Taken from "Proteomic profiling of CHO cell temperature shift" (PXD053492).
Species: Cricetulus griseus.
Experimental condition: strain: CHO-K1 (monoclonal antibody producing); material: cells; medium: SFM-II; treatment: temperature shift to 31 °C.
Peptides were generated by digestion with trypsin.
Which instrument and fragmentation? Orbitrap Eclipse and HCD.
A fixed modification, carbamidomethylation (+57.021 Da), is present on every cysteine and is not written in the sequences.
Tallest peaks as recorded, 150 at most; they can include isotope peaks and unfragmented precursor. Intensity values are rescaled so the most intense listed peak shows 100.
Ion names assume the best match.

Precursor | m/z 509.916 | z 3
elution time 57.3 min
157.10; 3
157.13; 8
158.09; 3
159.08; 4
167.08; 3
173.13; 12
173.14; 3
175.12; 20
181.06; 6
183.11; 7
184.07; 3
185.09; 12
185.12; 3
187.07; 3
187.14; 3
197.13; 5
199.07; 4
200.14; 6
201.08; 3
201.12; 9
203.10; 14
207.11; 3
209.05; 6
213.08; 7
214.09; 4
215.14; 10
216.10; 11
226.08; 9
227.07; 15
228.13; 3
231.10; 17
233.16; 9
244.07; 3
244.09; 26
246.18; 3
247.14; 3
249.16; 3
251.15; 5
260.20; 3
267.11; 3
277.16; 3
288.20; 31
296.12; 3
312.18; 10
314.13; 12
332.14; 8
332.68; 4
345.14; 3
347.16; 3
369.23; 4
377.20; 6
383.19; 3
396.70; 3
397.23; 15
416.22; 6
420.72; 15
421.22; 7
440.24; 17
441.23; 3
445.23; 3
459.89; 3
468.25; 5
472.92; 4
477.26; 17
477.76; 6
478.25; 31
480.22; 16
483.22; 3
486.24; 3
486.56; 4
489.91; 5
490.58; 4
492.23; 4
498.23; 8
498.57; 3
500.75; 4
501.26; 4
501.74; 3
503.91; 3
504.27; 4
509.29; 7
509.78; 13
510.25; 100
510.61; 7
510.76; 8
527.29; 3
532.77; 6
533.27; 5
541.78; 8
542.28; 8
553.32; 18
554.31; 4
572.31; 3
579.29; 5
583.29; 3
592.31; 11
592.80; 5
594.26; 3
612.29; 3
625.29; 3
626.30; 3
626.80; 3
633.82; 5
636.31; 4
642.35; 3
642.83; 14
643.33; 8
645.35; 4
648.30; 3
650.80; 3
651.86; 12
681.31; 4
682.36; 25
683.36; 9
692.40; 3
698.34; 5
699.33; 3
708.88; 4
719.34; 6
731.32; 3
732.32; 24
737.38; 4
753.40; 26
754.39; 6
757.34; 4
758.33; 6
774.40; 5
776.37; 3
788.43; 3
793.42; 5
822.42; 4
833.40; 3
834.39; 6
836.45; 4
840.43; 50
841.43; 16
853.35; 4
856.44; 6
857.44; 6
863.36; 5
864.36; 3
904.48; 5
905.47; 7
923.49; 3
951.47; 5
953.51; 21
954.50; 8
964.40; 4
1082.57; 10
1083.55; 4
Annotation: y1 +R (175.12) | y2 +H (312.18) | y3 +Q (440.24) | y4 +L (553.32) | y4 2+ (277.16) | y5 +E (682.36) | y6 +A (753.40) | y6 2+ (377.20) | y7 +S (840.43) | y7 2+ (420.72) | y8 +L (953.51) | y8 2+ (477.26) | y9 +E (1082.57) | y9 2+ (541.78) | y10 2+ +T (592.31) | y11 2+ +T (642.83) | b2 +DQ (244.09) | b3 +T (345.14) | y1-NH3 (158.09) | y5-H2O 2+ (332.68) | y7-H2O (822.42) | y8-H2O 2+ (468.25) | y9-H2O 2+ (532.77) | y10-H2O 2+ (583.29) | y11-H2O 2+ (633.82) | y12-NH3 2+ (698.34) | b2-H2O (226.08) | b2-NH3 (227.07) | b7-H2O (757.34) | a2 (216.10) | precursor-H2O 3+ (503.91) | internal SA (159.08) | internal LS-CO (173.13) | internal LS-H2O (183.11) | internal TT-H2O (185.09) | internal AE (201.08) | internal LS (201.12) | internal TT (203.10) | internal TE-H2O (213.08) | internal TE (231.10) | internal TTE-H2O (314.13) | internal TTE (332.14) | internal TTEL (445.23) | y7 2+ M+1 (421.22) | y3 M+1 (441.23) | y9-H2O 2+ M+1 (533.27) | y9 2+ M+1 (542.28) | y11 2+ M+1 (643.33) | y6 M+1 (754.39) | y7 M+1 (841.43)
What it could be:
#1 DQTTELSAELQHR, probability 99%
Modified residues: none | Calculated mass: 1526.7325 Da | Bond coverage: 11 of 12 | Measured neutral mass: 1526.726 Da | Order not fixed by the main ion series: D1-Q2